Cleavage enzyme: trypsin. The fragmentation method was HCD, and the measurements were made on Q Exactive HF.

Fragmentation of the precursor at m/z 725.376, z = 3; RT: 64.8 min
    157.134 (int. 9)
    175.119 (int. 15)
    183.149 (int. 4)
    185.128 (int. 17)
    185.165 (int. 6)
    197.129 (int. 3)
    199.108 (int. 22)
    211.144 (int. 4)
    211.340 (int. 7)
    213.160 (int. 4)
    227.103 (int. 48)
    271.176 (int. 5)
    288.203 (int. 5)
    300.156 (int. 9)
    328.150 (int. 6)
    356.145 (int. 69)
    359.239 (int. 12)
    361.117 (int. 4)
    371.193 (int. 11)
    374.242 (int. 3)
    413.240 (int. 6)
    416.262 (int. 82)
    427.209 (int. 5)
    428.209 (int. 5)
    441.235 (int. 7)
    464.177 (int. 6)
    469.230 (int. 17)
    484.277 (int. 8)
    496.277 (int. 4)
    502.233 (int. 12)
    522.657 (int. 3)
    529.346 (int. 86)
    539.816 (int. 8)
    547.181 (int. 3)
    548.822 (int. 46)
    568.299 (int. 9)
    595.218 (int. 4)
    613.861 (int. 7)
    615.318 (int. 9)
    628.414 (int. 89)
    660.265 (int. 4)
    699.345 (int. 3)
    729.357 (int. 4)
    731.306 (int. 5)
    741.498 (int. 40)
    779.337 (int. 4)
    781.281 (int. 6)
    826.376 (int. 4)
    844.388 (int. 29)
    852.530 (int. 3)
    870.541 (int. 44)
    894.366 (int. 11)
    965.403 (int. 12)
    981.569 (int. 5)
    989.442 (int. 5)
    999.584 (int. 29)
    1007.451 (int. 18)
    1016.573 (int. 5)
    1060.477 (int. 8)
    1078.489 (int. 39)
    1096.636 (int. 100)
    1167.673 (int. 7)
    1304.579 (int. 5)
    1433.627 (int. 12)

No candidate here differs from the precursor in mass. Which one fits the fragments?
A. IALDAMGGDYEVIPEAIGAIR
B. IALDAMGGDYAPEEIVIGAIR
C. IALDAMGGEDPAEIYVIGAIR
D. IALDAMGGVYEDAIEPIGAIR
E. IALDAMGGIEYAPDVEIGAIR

Selected: B, IALDAMGGDYAPEEIVIGAIR. A count of matched b and y ions gives 13 for A, 22 for B, 11 for C, 10 for D and 10 for E.

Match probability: 99%
Fragment annotation: [(157.134, "a2"), (175.119, "y1"), (185.128, "b2"), (185.165, "internal IV-28"), (199.108, "internal PE-28"), (213.160, "internal IV"), (227.103, "internal PE"), (271.176, "y2-17"), (288.203, "y2"), (300.156, "internal ALD"), (356.145, "internal PEE"), (359.239, "y3"), (361.117, "internal MGGD"), (371.193, "internal ALDA"), (413.240, "b4"), (416.262, "y4"), (469.230, "internal PEEI"), (484.277, "b5"), (529.346, "y5"), (539.816, "y10-18(2+)"), (548.822, "y10(2+)"), (568.299, "internal PEEIV"), (615.318, "b6"), (628.414, "y6"), (729.357, "b8"), (741.498, "y7"), (826.376, "b9-18"), (844.388, "b9"), (852.530, "y8-18"), (870.541, "y8"), (981.569, "y9-18"), (989.442, "b10-18"), (999.584, "y9"), (1007.451, "b10"), (1060.477, "b11-18"), (1078.489, "b11"), (1096.636, "y10"), (1167.673, "y11"), (1304.579, "b13"), (1433.627, "b14")]